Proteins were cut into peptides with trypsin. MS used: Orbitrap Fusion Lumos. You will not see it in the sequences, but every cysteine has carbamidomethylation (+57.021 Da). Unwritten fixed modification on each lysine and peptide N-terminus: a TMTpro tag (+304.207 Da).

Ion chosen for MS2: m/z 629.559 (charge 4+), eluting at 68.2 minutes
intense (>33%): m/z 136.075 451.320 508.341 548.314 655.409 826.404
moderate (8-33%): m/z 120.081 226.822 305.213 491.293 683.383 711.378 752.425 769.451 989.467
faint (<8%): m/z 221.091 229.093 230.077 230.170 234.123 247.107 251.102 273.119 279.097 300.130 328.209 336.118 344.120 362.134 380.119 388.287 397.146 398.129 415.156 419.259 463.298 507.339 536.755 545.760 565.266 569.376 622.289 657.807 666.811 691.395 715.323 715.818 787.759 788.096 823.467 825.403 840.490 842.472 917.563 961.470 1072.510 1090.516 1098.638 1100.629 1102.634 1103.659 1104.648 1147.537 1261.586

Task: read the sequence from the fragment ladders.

The precursor is at m/z 629.559, its charge is 4+, and its neutral mass is 2514.207 Da.

The y ions, taken from the C-terminus, build up from water plus a proton (19.018):
y1 451.320: +432.302 = K(+304.21)
y2 508.341: +57.021 = G
y3 655.409: +147.068 = F
y4 769.451: +114.042 = N
y5 840.490: +71.039 = A
Subtracting the last y ion from MH+: 1674.72 = residues left unassigned

Start at 1.007 (a proton) and follow the b series from the N-terminus:
b1 491.293: +490.286 = W with the terminal +304.21
b2 548.314: +57.021 = G
b3 711.378: +163.064 = Y
b4 826.404: +115.026 = D
b5 989.467: +163.063 = Y
b6 1090.516: +101.049 = T
b7 1147.537: +57.021 = G
b8 1261.586: +114.049 = N

Across the two ladders, b 1261.586 to the complement of y 840.490: 414.15 = residues left unassigned

Partial sequence: WGYDYTGN[414.15 Da]ANFGK.

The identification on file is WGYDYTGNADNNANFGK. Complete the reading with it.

- ADNN: calculated 414.150, observed 414.15
The peptide's calculated mass is 2514.206 Da.

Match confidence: 99%
Matched peaks:
508.341  y2
826.404  b4
136.075  imm. Y
548.314  b2
655.409  y3
451.320  y1
711.378  b3
120.081  imm. F
769.451  y4
989.467  b5
491.293  b1
752.425  y4-NH3
305.213  whole tag
683.383  a3
251.102  int(YD-CO)
279.097  int(YD)
840.490  y5
463.298  a1
1090.516  b6
961.470  a5
415.156  int(NADN)
328.209  y3^2
273.119  int(TGN)
823.467  y5-NH3
336.118  int(GYD)
300.130  int(NNA)
230.077  int(DN)
1147.537  b7
229.093  int(NN)
1261.586  b8
1072.510  b6-H2O
344.120  int(DNN)
221.091  int(GY)
Another precursor seems to contribute: IASDLLPAR/2 at m/z 630.39, with y5 569.376, b4 691.395, y8 842.472, b6 917.563